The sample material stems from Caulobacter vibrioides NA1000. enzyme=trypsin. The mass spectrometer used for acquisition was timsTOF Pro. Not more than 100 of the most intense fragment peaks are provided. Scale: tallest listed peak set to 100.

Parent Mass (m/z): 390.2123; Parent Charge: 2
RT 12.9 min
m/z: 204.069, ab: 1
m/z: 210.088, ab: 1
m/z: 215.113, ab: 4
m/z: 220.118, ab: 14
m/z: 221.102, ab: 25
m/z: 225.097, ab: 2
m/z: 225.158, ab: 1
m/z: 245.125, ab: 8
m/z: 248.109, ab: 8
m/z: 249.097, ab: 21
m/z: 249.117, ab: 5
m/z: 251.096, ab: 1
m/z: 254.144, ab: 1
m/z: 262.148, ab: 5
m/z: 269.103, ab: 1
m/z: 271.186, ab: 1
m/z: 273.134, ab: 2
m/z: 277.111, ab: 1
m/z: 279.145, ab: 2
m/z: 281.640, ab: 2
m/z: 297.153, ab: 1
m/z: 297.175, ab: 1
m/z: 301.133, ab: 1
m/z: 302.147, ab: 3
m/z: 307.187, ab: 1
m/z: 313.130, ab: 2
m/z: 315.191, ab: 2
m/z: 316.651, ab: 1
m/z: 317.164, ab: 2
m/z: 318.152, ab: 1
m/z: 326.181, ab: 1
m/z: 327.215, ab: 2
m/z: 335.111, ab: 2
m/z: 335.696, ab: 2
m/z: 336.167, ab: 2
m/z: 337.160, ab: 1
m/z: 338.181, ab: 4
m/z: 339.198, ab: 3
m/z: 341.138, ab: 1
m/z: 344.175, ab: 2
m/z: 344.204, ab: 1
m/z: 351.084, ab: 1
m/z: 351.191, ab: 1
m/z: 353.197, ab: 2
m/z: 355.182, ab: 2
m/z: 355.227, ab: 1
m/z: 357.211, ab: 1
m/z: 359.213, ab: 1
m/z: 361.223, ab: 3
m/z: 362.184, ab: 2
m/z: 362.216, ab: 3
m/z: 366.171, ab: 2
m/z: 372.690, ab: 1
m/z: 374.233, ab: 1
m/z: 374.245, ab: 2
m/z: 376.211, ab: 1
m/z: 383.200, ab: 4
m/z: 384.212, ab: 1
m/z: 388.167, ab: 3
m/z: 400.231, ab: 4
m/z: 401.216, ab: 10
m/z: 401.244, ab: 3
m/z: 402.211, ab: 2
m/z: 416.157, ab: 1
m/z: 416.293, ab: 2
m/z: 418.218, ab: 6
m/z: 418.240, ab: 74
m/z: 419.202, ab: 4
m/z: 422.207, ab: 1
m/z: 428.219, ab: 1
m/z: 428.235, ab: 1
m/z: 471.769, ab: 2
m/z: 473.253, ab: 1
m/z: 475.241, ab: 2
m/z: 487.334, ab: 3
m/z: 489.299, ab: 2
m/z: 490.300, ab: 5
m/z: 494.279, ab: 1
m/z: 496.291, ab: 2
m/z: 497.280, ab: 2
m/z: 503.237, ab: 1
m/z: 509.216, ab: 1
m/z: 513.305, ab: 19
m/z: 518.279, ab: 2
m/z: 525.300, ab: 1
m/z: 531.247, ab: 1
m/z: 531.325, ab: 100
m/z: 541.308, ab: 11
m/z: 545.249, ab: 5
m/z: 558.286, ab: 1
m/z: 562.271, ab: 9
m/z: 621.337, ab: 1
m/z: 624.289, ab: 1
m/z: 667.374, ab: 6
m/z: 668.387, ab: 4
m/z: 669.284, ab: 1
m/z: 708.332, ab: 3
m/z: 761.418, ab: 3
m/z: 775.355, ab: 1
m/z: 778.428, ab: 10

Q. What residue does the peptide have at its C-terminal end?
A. Arginine [R].

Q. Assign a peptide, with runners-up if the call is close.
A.
1. [Gln->pyro-Glu]-QHLGVSR (99%)

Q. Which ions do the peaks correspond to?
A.
221.102	a2
245.125	y2-17
249.097	b2
262.148	y2
326.181	y6-17^2
344.175	b3-18
357.211	internal-LGVS
361.223	y3
362.184	b3
400.231	y4-18
401.216	y4-17
418.240	y4
419.202	b4
513.305	y5-18
518.279	b5
531.325	y5
668.387	y6

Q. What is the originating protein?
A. FeaR-family transcriptional regulator (CCNA_00750, A0A0H3C670), residues 238 to 244.

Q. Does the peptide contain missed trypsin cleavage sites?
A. There are none.

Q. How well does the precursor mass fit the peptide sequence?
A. Error in ppm: +1.9 (calculated m/z 390.2116).